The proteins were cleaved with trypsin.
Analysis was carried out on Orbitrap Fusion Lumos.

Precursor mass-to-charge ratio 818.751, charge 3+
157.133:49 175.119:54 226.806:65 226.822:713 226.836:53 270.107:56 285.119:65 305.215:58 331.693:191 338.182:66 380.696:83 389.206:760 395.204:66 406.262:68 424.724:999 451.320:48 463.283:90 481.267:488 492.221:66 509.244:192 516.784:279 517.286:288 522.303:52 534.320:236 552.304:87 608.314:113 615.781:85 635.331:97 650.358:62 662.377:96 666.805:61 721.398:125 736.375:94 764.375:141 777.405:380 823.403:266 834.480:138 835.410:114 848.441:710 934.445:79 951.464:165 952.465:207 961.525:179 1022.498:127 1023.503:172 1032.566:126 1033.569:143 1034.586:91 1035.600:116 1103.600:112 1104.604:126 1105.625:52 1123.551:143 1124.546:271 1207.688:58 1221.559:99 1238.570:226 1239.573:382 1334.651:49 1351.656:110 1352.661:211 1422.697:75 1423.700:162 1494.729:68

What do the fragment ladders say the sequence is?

With m/z 818.751 and charge 3+, the precursor has a neutral mass of 2453.231 Da.

We read the y series from the C-terminus, starting from water plus a proton (19.018):
y1 175.119: +156.101 = R
y2 338.182: +163.063 = Y
y3 395.204: +57.022 = G
y4 509.244: +114.040 = N
y5 608.314: +99.070 = V
y6 736.375: +128.061 = Q
y7 823.403: +87.028 = S
y8 951.464: +128.061 = Q
y9 1022.498: +71.034 = A
y10 1123.551: +101.053 = T
y11 1238.570: +115.019 = D
y12 1351.656: +113.086 = L/I
y13 1422.697: +71.041 = A
MH+ - last y ion: 1031.54 = an unassigned stretch

We read the b series from the N-terminus, starting from a proton (1.007):
b1 406.262: +405.255 = T with the terminal +304.21
b2 463.283: +57.021 = G
b3 534.320: +71.037 = A
b4 662.377: +128.057 = Q
b5 777.405: +115.028 = D
b6 848.441: +71.036 = A
b7 961.525: +113.084 = L/I
b8 1032.566: +71.041 = A
b9 1103.600: +71.034 = A

The spectrum is assigned to [TMTpro]-TGAQDALAAIDTAQSQVNGYR, calculated mass 2453.247 Da. The ladders do not distinguish L from I.

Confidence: 90%
Interpreted peaks: 175.12 y1, 305.22 tag ion, 338.18 y2, 395.20 y3, 406.26 b1, 463.28 b2, 492.22 y4-NH3, 509.24 y4, 534.32 b3, 608.31 y5, 662.38 b4, 736.38 y6, 777.41 b5, 823.40 y7, 848.44 b6, 934.45 y8-NH3, 951.46 y8, 952.47 y18-NH3^2, 961.53 b7, 1022.50 y9, 1032.57 b8, 1033.57 b8 M+1, 1103.60 b9, 1104.60 b9 M+1, 1123.55 y10, 1238.57 y11, 1351.66 y12, 1422.70 y13